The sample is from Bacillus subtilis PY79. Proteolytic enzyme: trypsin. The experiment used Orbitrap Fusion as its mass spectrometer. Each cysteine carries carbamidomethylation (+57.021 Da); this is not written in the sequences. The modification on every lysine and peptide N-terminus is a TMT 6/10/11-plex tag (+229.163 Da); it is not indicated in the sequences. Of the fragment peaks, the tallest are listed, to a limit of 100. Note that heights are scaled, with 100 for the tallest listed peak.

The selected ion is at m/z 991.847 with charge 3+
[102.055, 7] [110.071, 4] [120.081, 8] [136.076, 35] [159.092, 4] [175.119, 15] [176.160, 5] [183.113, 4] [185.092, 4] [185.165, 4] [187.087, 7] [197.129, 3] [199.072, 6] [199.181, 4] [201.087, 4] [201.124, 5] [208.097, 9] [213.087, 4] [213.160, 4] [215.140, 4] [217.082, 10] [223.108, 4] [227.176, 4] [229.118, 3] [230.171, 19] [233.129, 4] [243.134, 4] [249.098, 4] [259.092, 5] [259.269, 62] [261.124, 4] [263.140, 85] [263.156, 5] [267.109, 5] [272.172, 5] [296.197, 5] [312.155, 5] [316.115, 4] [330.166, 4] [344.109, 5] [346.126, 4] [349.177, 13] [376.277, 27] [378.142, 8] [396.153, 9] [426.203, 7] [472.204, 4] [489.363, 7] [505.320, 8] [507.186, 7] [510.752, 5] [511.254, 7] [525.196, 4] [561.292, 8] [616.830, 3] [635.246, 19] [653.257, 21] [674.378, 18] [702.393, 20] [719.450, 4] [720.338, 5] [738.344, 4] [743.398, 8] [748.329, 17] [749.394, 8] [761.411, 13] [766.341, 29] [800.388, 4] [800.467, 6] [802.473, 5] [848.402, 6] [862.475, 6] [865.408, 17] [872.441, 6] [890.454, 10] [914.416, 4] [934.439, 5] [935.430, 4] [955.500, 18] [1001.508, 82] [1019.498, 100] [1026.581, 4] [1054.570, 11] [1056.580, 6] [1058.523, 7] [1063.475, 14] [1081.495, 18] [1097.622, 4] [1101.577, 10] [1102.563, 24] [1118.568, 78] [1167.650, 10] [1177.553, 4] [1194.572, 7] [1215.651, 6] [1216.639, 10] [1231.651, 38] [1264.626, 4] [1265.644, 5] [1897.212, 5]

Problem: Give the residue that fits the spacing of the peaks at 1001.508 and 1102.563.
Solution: It works out to 101.055, which fits threonine (T) (residue mass 101.048).

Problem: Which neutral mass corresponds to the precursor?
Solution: Mass (neutral) 2972.519 Da, computed as (m/z − 1.00728) × 3.

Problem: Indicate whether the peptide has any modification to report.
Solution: Reportable modification: yes; oxidation on M3.

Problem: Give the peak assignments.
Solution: y1 +R = 175.119, y6 = 702.393, y9 +PSD = 1001.508, y10 +T = 1102.563, y11 +L = 1215.651, b3 +PSM[Oxidation] = 561.292, b4 +I = 674.378, b5 +S = 761.411, b6 +E = 890.454, b7 +E = 1019.498, b8 +V = 1118.568, b9 +I = 1231.651, y7-NH3 = 800.388, b5-H2O = 743.398, b6-H2O = 872.441, b7-CH4SO = 955.500, b8-CH4SO = 1054.570, b9-CH4SO = 1167.650, ISE-H2O internal = 312.155, AED internal = 316.115, ISE internal = 330.166, SEE internal = 346.126, PSDTA internal = 472.204, imm. E = 102.055, cleaved tag = 230.171

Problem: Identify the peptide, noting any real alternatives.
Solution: PSM[Oxidation]ISEEVIIVAEDLTPSDTAQLNR [0.98]

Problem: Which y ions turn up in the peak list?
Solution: y1, y6, y9, y10 and y11.